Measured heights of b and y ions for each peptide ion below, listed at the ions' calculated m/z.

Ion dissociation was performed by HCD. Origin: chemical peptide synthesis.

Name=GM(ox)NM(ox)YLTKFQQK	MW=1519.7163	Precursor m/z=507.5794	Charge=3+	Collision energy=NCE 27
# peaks
147.113: 23 (y1)
205.064: 23 (b2)
275.171: 18 (y2)
275.653: 4 (y4^2+)
339.700: 3 (y5^2+)
390.224: 5 (y6^2+)
403.230: 16 (y3)
446.766: 2 (y7^2+)
528.298: 2 (y8^2+)
550.298: 100 (y4)
601.816: 16 (y9^2+)
658.837: 37 (y10^2+)
678.393: 2 (y5)
779.441: 3 (y6)
971.432: 2 (b8)
END

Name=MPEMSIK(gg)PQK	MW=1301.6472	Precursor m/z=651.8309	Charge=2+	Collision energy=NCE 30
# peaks
147.113: 11 (y1)
229.101: 9 (b2)
275.171: 4 (y2)
358.143: 42 (b3)
372.224: 71 (y3)
489.184: 7 (b4)
576.216: 7 (b5)
586.311: 100 (y9^2+)
614.362: 25 (y4)
727.446: 10 (y5)
814.478: 42 (y6)
931.438: 17 (b7)
945.519: 37 (y7)
1074.561: 34 (y8)
1171.614: 20 (y9)
END

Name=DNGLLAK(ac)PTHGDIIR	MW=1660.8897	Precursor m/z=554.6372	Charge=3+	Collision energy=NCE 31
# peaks
175.119: 5 (y1)
230.077: 21 (b2)
287.099: 34 (b3)
355.701: 11 (y6^2+)
400.183: 7 (b4)
401.287: 8 (y3)
406.225: 2 (y7^2+)
454.751: 41 (y8^2+)
539.804: 35 (y9^2+)
573.336: 11 (y5)
575.322: 31 (y10^2+)
631.864: 44 (y11^2+)
688.406: 6 (y12^2+)
710.394: 9 (y6)
716.917: 10 (y13^2+)
811.442: 8 (y7)
908.495: 100 (y8)
1149.637: 5 (y10)
END